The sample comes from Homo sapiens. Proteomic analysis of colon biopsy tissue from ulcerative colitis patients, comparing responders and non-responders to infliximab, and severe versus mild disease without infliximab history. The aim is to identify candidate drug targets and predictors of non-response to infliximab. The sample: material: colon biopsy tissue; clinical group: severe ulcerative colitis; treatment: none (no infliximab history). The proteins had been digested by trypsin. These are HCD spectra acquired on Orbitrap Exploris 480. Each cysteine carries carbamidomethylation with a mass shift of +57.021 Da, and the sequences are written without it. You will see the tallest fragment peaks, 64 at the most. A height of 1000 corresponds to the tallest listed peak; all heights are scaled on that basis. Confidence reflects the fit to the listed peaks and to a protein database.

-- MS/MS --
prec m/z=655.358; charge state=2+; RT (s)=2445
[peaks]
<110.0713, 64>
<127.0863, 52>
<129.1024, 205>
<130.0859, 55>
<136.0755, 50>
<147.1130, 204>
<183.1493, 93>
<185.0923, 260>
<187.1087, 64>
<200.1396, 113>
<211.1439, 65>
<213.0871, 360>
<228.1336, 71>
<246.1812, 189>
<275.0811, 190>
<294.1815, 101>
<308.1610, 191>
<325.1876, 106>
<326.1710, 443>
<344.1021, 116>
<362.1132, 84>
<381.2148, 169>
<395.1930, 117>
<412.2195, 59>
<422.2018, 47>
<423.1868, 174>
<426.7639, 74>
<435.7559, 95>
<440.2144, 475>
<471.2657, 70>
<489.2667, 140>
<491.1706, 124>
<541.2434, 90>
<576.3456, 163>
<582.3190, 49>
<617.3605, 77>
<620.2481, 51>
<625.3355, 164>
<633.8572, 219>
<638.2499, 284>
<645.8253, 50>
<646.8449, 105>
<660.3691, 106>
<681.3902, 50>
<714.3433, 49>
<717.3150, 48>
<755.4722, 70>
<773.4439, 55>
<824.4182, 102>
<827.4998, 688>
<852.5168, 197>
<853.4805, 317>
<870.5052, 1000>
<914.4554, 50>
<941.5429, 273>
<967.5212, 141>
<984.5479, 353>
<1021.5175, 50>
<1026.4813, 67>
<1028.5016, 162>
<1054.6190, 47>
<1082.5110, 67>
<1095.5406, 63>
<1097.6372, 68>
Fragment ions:
129.1024 y(1)-H2O
130.0859 y(1)-NH3
147.1130 y(1)
183.1493 PL-CO internal
185.0923 a(2)
200.1396 LN-CO internal
211.1439 PL internal
213.0871 b(2)
228.1336 LN internal
246.1812 y(2)
308.1610 b(3)-H2O
325.1876 PLN internal
326.1710 b(3)
412.2195 a(4)
422.2018 b(4)-H2O
423.1868 b(4)-NH3
435.7559 y(7) 2+
440.2144 b(4)
489.2667 y(4)
646.8449 precursor-NH3 2+
660.3691 y(5)
853.4805 y(7)-NH3
870.5052 y(7)
967.5212 y(8)-NH3
984.5479 y(8)
1097.6372 y(9)
Sequence: DPLNPIK(carb)QDVK - 0.90
Chemical formula: C57H96N16O19 | Intensity explained: 55% | Cleavages seen: 7 of 10 | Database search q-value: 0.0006 | Protein: Inorganic pyrophosphatase (PPA1, Q15181) | Measured neutral mass: 1308.701 Da | Order not shown by the fragments: D1-P2, P5-I6, Q8-D9